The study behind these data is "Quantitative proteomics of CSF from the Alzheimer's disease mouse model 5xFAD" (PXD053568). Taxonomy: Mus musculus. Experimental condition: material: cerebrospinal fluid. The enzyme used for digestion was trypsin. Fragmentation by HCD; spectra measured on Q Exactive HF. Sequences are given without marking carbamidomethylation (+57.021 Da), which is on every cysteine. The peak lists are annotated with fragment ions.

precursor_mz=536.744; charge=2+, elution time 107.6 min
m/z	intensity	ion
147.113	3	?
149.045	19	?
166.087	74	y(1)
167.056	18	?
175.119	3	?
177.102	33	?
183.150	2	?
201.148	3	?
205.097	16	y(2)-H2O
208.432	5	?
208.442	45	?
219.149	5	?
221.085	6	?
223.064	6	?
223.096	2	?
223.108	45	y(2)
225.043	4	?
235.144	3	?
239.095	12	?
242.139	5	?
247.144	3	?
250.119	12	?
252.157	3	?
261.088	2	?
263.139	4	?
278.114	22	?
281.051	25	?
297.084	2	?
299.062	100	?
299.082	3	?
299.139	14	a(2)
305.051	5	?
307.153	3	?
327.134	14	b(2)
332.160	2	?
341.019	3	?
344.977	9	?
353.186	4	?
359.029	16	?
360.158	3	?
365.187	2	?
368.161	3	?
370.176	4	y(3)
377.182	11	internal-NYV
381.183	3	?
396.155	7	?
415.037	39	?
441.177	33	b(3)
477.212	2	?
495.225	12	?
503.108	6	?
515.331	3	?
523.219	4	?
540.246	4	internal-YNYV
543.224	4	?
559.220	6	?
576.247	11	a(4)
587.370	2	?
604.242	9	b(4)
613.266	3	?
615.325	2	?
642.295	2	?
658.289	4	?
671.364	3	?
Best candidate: YYNYVFGF
Estimated confidence: high, 99%
PTMs: none | Monoisotopic mass: 1071.4702 Da | Intensity explained: 32% | Bonds covered: 6 of 7 | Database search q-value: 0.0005 | Measured neutral mass: 1071.473 Da | Peptide ends: one end was not made by the enzyme